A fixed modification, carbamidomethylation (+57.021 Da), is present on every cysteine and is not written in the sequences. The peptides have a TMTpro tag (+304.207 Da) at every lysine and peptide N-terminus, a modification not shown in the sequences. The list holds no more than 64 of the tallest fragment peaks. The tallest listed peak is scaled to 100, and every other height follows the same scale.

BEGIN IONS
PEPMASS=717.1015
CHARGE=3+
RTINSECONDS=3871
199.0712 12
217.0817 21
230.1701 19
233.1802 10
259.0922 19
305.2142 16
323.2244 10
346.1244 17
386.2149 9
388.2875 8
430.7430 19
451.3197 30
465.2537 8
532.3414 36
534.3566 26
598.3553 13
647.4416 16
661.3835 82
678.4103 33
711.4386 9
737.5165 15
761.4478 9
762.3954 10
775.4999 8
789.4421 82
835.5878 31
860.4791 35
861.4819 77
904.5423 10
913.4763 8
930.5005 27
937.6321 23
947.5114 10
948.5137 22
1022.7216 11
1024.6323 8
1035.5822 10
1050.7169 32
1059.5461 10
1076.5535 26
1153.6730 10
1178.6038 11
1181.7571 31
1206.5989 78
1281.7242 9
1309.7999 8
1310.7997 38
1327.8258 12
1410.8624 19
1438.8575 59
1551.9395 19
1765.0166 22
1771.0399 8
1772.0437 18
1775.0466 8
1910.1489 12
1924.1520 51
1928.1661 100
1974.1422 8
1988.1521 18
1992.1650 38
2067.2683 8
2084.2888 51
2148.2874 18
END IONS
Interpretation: KVTLMEQLM[Oxidation]K (0.99)
Modifications: oxidation on M9
Theoretical neutral mass: 2148.2832 Da
Mass error: -0.2 ppm
Backbone bonds with an ion: 8 of 9
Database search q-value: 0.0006
Order not fixed by the main ion series: V2-T3
Matched peaks:
mz,ion
305.2142,whole tag
451.3197,y1
534.3566,y2-CH4SO
598.3553,y2
647.4416,y3-CH4SO
711.4386,y3
737.5165,b1
775.4999,y4-CH4SO
904.5423,y5-CH4SO
937.6321,b3
1022.7216,a4
1035.5822,y6-CH4SO
1050.7169,b4
1181.7571,b5
1310.7997,b6
1410.8624,a7
1438.8575,b7
1551.9395,b8

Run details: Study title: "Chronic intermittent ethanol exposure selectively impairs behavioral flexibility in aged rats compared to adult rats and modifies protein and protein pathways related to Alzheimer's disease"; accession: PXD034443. Biological source: Rattus norvegicus. Sample conditions: material: hippocampus; time: aged (70 weeks old at start); tmt mix: ethanol gavage and water gavage rats; fraction: 19. The proteins were cleaved with trypsin. The mass spectrometer used for acquisition was Q Exactive HF.